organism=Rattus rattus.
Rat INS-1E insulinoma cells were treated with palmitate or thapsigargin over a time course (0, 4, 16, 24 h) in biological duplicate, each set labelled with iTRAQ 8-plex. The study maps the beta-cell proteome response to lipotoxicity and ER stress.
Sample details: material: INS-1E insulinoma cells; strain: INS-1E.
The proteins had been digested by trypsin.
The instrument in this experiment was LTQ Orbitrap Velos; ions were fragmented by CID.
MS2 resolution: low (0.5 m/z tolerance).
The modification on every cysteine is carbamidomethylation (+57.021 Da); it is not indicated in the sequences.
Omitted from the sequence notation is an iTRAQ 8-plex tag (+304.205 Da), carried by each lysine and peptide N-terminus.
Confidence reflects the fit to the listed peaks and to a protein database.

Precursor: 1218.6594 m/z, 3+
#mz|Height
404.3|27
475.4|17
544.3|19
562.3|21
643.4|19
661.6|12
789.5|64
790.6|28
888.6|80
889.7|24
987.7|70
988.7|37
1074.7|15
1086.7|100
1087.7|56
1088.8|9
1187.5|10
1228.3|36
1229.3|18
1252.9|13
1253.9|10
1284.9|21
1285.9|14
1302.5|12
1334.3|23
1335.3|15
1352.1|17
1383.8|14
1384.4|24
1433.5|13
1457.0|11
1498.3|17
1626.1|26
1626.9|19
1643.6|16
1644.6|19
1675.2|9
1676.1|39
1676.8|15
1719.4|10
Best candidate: VASVQVVVIPCGITNTLSEEDREALM(ox)AK
Conf.: fairly high
Molecular formula: C143[13C]14H269N41[15N]2O51S2 | Monoisotopic mass: 3652.9629 Da | Precursor error: -1.8 ppm | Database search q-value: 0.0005 | Precursor neutral mass: 3652.956 Da | Order not shown by the fragments: P10-C11, G12-K28
Marked peaks:
m/z 404.3: b(1)
m/z 475.4: b(2)
m/z 544.3: b(3)-H2O
m/z 562.3: b(3)
m/z 643.4: b(4)-H2O
m/z 661.6: b(4)
m/z 789.5: b(5)
m/z 790.6: b(5) isotope
m/z 888.6: b(6)
m/z 889.7: b(6) isotope
m/z 987.7: b(7)
m/z 988.7: b(7) isotope
m/z 1086.7: b(8)
m/z 1087.7: b(8) isotope
m/z 1228.3: y(19)++
m/z 1284.9: y(20)++
m/z 1334.3: y(21)++
m/z 1383.8: y(22)++
m/z 1433.5: y(23)++
m/z 1457.0: b(11)
m/z 1626.1: y(27)++